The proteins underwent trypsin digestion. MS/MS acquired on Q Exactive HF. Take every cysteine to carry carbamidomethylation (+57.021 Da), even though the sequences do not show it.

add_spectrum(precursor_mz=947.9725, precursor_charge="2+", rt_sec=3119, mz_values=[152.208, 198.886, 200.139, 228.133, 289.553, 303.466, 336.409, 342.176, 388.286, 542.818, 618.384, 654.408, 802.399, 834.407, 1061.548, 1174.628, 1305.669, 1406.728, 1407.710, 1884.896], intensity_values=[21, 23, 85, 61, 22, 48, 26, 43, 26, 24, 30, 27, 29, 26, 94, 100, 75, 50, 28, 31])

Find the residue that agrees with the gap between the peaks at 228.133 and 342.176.
The separation is 114.043, consistent with asparagine (N) at residue mass 114.043.

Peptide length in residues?
A total of 16 residues.

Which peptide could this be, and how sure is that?
NINM[Oxidation]TMINNTNTELKK (confident)

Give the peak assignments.
a2 200.139
b2 228.133
b3 342.176
y3 388.286
y5 618.384
y14 2+ 834.407
y9 1061.548
y10 1174.628
y11 1305.669
y12 1406.728

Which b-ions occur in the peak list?
b2 and b3.

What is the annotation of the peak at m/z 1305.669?
The ion y11 accounts for m/z 1305.669: the last 11 residues (MINNTNTELKK), charge 1+.